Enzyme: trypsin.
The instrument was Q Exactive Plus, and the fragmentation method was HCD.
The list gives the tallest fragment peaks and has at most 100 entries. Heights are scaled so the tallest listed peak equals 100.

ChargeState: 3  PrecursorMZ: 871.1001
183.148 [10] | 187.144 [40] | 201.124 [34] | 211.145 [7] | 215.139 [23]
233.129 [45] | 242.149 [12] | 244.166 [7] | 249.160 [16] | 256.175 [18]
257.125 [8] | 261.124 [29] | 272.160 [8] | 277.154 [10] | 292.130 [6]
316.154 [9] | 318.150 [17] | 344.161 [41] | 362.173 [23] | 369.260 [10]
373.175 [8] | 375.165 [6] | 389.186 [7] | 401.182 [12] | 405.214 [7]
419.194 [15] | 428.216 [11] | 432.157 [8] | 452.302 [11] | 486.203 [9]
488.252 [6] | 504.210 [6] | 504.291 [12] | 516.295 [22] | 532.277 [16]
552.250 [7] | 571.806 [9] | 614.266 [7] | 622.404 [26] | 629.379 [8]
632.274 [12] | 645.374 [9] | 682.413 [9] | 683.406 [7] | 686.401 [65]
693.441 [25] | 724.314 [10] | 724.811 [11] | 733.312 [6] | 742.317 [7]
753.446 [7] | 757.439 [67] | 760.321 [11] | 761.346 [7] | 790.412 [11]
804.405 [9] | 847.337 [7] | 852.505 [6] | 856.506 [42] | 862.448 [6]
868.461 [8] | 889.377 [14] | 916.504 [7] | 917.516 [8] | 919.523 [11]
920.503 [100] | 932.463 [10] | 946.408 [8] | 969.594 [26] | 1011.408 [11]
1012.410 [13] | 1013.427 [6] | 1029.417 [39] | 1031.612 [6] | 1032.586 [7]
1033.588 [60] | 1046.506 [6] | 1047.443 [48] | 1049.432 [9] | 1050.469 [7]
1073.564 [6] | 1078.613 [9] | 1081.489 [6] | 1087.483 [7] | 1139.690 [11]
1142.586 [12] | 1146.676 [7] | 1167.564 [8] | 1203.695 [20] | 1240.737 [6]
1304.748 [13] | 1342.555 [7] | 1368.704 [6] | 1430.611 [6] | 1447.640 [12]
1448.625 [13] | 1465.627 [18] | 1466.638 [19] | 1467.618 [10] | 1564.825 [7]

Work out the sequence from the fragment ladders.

Precursor at m/z 871.1001 and 3+, hence neutral mass 2610.278 Da.

Starting from water plus a proton (19.018), the y series reads from the C-terminus:
y? 256.175: +237.157 = residues left unassigned
y? 369.260: +113.085 = L/I
y? 516.295: +147.035 = M(+15.99)
y? 629.379: +113.084 = L/I
y? 686.401: +57.022 = G
y? 757.439: +71.038 = A
y? 920.503: +163.064 = Y
y? 1033.588: +113.085 = L/I
y? 1146.676: +113.088 = L/I
y? 1203.695: +57.019 = G
y? 1304.748: +101.053 = T
What remains between the final y ion and the whole peptide (MH+)? 1306.54 = residues left unassigned

b ladder, starting at 1.007 for a proton, read from the N-terminus:
b2 201.124: +200.117 = a gap, perhaps L/I + S, or T + V
b3 316.154: +115.030 = D
b4 373.175: +57.021 = G
b5 504.210: +131.035 = M
b6 632.274: +128.064 = Q
b7 760.321: +128.047 = Q
b8 889.377: +129.056 = E
b9 946.408: +57.031 = G
b10 1047.443: +101.035 = T
b? 1465.627: +418.184 = residues left unassigned

Across the two ladders, b 1047.443 to the complement of y 1304.748: 260.10 = a gap, perhaps E + M, or L/I + M(+15.99), or P + Y

So far the sequence reads <200.117>DGMQQEGT<260.10>TGLLYAGLM(ox)L<237.157>, with masses in place of the unread parts. Leu and Ile weigh the same, so both are written L.

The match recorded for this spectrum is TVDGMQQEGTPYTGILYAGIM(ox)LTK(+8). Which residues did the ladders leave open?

200.117: TV, 200.116 by calculation
260.10: PY, 260.116 by calculation
237.157: TK(+8), 237.157 by calculation
The peptide's calculated mass is 2610.280 Da.

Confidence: secure, 99%
Interpreted peaks:
| m/z | ion |
|---|---|
| 256.175 | y2 |
| 369.260 | y3 |
| 516.295 | y4 |
| 629.379 | y5 |
| 686.401 | y6 |
| 757.439 | y7 |
| 920.503 | y8 |
| 1033.588 | y9 |
| 1146.676 | y10 |
| 1203.695 | y11 |
| 1304.748 | y12 |
| 201.124 | b2 |
| 316.154 | b3 |
| 373.175 | b4 |
| 504.210 | b5 |
| 632.274 | b6 |
| 760.321 | b7 |
| 889.377 | b8 |
| 946.408 | b9 |
| 1047.443 | b10 |
| 1465.627 | b14 |
| 622.404 | y6-CH4SO |
| 693.441 | y7-CH4SO |
| 856.506 | y8-CH4SO |
| 969.594 | y9-CH4SO |
| 1139.690 | y11-CH4SO |
| 1240.737 | y12-CH4SO |
| 486.203 | b5-H2O |
| 614.266 | b6-H2O |
| 742.317 | b7-H2O |
| 1447.640 | b14-H2O |
| 187.144 | int. LT-CO |
| 215.139 | int. LT |
| 233.129 | int. PY-CO |
| 242.149 | int. AGI |
| 249.160 | int. LY-CO |
| 257.125 | int. QQ |
| 261.124 | int. PY |
| 272.160 | int. TGI |
| 277.154 | int. LY |
| 292.130 | int. YAG |
| 318.150 | int. GIM(ox) |
| 344.161 | int. TPY-H2O |
| 362.173 | int. TPY |
| 389.186 | int. AGIM(ox) |
| 405.214 | int. LYAG |
| 419.194 | int. GTPY |
| 432.157 | int. DGMQ |
| 532.277 | int. PYTGI |
| 1466.638 | b14 13C |